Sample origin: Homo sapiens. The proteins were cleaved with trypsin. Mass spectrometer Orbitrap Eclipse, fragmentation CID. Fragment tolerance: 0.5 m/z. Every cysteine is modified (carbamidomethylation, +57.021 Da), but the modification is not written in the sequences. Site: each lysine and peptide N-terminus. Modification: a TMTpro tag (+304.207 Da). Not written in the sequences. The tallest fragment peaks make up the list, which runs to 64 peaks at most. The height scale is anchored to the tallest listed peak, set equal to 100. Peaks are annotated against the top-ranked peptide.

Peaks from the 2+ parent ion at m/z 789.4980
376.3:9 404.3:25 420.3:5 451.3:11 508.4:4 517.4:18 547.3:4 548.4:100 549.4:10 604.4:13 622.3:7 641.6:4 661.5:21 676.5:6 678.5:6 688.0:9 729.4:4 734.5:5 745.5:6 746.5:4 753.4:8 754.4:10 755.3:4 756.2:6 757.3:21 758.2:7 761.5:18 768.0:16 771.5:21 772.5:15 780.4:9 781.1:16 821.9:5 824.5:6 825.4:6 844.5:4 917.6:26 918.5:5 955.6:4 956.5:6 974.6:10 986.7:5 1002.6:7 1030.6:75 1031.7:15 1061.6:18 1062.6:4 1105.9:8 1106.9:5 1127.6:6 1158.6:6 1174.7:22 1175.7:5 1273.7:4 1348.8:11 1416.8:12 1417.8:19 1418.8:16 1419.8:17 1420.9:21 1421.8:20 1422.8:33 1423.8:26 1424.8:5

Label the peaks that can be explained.
451.3 y(1)+ | 548.4 y(2)+ | 974.6 y(6)+ | 1061.6 y(7)+ | 1174.7 y(8)+ | 404.3 b(1)+ | 517.4 b(2)+ | 604.4 b(3)+ | 1030.6 b(7)+ | 1127.6 b(8)+ | 771.5 b(5)-H2O+ | 376.3 a(1)+ | 761.5 a(5)+ | 1002.6 a(7)+ | 661.5 y(3)+ or b(4)+ | 917.6 y(5)+ or b(6)+ | 780.4 prec-H2O++ | 549.4 y(2)+ iso1 | 1031.7 b(7)+ iso1 | 1062.6 y(7)+ iso1 | 1175.7 y(8)+ iso1

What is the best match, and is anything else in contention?
VISGQQLPK
ID confidence: high, 99%

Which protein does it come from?
1-phosphatidylinositol 4,5-bisphosphate phosphodiesterase delta-1 (PLCD1, P51178), residues 635 to 643 (other genes whose proteins hold it: 2).